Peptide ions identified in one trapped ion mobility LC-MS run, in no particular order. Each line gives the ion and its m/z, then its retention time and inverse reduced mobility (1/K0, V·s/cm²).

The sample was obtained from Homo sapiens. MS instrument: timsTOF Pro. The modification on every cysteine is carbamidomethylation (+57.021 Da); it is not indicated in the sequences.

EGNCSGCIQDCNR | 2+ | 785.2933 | 18.6 min | 0.990
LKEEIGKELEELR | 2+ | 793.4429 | 47.8 min | 1.104
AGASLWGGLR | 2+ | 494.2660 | 53.4 min | 0.797
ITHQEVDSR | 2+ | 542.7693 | 3.4 min | 0.863
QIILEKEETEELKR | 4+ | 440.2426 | 37.7 min | 0.800
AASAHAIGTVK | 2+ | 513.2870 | 13.2 min | 0.880
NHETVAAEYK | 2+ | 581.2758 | 15.5 min | 0.903
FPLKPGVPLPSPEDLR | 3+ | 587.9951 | 71.5 min | 0.805
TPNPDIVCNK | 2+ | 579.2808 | 30.6 min | 0.887
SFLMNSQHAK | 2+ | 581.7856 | 23.2 min | 0.945
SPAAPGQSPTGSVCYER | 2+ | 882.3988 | 34.3 min | 1.084
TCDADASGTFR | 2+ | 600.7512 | 24.4 min | 0.892
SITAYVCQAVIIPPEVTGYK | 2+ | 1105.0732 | 85.2 min | 1.228
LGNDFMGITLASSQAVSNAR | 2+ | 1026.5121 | 75.8 min | 1.194
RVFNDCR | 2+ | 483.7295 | 6.9 min | 0.815